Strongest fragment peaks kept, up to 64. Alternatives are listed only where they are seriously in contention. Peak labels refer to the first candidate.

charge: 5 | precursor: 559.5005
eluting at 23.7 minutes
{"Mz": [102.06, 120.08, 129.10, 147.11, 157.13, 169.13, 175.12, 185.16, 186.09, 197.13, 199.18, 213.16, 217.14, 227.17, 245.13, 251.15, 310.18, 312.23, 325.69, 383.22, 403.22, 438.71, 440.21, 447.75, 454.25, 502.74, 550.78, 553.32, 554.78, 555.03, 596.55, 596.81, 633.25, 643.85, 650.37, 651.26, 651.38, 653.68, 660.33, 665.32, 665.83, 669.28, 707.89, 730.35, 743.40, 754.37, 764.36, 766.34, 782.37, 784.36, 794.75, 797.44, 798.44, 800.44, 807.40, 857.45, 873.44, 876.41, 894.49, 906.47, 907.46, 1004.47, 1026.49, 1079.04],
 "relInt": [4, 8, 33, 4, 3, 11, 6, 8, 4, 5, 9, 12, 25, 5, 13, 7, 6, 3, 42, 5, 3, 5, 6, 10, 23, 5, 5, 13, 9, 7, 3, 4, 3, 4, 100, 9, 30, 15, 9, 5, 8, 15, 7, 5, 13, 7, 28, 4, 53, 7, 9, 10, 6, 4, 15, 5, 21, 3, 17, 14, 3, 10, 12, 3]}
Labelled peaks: y1 +K at 147.11, y10 2+ at 643.85, y11 2+ +Q at 707.89, y12 2+ +A at 743.40, y14 2+ +DI at 857.45, y18 2+ at 1079.04, y20 3+ +PQ at 794.75, b2 +IL at 227.17, y1-H2O at 129.10, a2 at 199.18, imm(E) at 102.06
Leading candidate: ILANPQKDEADIAQQRENIEELKK
Chance of being right: 0.90
Formula: C119H201N35O42
Explained intensity: 13%
Bonds covered: 8 of 23
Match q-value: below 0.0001
Organism: Akkermansia muciniphila
Neutral mass: 2792.466 Da
Residues whose order the peaks leave open: A3-N4, P5-Q6, K7-A10, D11-I12, Q15-K23
Probably mixed in: LHDESSLPFPVAAHR/3 at m/z 559.29, with y1 at 175.12, b2 at 251.15, y4 at 454.25, y5 at 553.32, y6 at 650.37, b6 at 669.28, b7 at 782.37, y7 at 797.44, y8 at 894.49, b9 at 1026.49

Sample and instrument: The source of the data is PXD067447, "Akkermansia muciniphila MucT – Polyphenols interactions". Sample origin: Akkermansia muciniphila ATCC BAA-835. Sample details: strain: MucT (ATCC BAA-835); material: cells; medium: basal medium; treatment: vehicle control; time: 21 h. Protein digestion was performed with trypsin. Fragmentation: HCD; instrument: Orbitrap Exploris 480.